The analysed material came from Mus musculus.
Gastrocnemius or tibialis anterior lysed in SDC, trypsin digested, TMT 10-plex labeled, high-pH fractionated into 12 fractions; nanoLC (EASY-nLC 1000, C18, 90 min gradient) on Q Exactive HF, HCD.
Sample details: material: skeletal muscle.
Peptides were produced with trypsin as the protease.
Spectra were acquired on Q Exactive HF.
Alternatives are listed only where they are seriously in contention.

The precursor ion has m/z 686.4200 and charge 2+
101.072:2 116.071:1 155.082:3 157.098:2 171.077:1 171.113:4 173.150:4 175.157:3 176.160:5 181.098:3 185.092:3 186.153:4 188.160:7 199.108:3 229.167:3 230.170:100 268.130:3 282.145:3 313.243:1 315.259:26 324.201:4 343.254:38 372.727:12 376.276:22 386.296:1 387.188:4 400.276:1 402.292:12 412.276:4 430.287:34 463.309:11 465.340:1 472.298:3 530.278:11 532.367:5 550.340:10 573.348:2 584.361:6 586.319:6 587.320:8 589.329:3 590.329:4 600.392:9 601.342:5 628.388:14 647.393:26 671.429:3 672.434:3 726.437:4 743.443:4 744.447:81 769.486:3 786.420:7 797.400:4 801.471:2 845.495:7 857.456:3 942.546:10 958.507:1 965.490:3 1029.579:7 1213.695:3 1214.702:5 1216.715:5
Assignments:
mz,ion
230.17,cleaved tag
744.45,y5
343.25,b1
430.29,b2
647.39,y4
315.26,a1
376.28,y1
628.39,b4
372.73,y5 2+
402.29,a2
463.31,y2
550.34,y3
942.55,y7
600.39,a4
845.50,y6
1029.58,y8
324.20,y4 2+
726.44,y5-H2O
171.11,internal PT-CO
412.28,b2-H2O
181.10,internal PT-H2O
199.11,internal PT
185.09,internal SP
282.15,internal PPS
157.10,internal SP-CO
Interpretation: [TMT6plex]-LSPTPPSSK[TMT6plex]
Conf.: 99%
Other possibilities: n/a
Mods: a TMT 6/10/11-plex tag on the N-terminus and a TMT 6/10/11-plex tag on K9; Matched intensity: 75%; Bond coverage: 8 of 8; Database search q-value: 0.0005; Precursor neutral mass: 1370.825 Da